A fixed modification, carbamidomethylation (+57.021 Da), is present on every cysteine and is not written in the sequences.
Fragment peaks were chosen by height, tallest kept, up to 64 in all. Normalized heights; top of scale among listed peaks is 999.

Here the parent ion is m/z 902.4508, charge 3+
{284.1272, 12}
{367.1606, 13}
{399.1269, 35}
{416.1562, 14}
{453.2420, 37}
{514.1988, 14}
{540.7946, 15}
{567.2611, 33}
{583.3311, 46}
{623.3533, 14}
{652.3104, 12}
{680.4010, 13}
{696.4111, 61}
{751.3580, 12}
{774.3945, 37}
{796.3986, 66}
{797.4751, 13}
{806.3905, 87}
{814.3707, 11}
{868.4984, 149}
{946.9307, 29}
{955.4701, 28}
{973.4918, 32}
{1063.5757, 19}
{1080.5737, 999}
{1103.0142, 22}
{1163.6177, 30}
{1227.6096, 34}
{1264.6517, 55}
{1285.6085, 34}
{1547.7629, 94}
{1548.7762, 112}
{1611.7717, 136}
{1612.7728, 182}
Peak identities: y_5+ (583.3311), y_6+ +I (696.4111), y_8+ +AT (868.4984), y_10+ +PD (1080.5737), y_10++ (540.7946), y_11+ +M[Oxidation] (1227.6096), y_15+ (1611.7717), y_15++ (806.3905), y_18++ +ALN (955.4701), b_3+ +WND (416.1562), b_7+ (796.3986), y_11-CH4SO+ (1163.6177), y_15-CH4SO++ (774.3945), b_3-NH3+ (399.1269), y_15+ 13C (1612.7728)
Assignment: WNDPAIVALNPDATM[Oxidation]PDATITAVHR (probable)
PTMs: oxidation on M15
Molecular formula: C118H185N33O38S
Calculated monoisotopic mass: 2704.3279 Da
Share of listed intensity explained: 77%
Protein's organism: Clavibacter nebraskensis
Order not shown by the fragments: W1-D3, P4-V7, A8-N10, P11-T14, P16-D17, A18-T19, T21-R25

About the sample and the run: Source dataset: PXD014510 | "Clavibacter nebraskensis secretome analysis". The specimen is from Clavibacter nebraskensis NCPPB 2581. The sample: material: bacterial secretome; strain: DOAB232 (weakly aggressive); medium: tomato xylem sap (non-host). Peptides were produced with trypsin as the protease. What were the spectra measured on? Q Exactive.